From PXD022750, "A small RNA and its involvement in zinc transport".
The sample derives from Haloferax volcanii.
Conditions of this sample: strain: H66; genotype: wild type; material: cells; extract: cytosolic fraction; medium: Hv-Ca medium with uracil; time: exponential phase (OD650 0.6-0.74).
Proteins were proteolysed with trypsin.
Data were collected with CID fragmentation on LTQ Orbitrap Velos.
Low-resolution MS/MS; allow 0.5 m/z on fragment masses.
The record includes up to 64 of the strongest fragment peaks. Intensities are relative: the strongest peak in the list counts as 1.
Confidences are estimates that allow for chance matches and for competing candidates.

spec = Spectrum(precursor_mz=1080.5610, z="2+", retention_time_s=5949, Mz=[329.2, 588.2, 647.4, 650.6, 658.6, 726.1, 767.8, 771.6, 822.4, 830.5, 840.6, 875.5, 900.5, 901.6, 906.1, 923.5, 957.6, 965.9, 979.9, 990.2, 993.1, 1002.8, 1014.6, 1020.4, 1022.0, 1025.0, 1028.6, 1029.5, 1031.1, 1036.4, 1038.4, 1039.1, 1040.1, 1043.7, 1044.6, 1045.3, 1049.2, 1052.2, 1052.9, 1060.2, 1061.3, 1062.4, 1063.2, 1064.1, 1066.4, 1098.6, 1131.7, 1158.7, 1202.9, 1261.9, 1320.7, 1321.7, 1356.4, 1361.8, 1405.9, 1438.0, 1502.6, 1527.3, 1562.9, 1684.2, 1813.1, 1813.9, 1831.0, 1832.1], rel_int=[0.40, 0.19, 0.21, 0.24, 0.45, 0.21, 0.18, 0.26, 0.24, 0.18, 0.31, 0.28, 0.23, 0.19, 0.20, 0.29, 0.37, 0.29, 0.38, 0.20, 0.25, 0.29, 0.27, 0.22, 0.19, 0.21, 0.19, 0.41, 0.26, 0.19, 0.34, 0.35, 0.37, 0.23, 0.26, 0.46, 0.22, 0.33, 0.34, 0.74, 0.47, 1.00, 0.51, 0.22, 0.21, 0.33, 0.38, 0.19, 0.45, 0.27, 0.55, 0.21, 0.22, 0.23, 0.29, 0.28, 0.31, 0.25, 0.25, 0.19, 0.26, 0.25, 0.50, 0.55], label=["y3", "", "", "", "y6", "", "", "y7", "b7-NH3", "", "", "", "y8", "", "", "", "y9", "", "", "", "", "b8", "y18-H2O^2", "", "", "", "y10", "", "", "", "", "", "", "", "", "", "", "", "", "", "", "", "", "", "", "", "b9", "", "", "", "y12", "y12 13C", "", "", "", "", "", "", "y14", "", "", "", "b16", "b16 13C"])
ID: IQELIEIYEAGELESLPGR selected as M+1 (90%)
Calculated monoisotopic mass: 2158.1158 Da | Cleavages seen: 9 of 18 | Protein: DNA-directed RNA polymerase subunit Rpo1N (rpo1N, A0A558GC89) | Location: 727-745 | Measured neutral mass: 2159.107 Da (M+1 peak) | Order taken from the database: I1-I5, E6-I7, E14-L16, P17-R19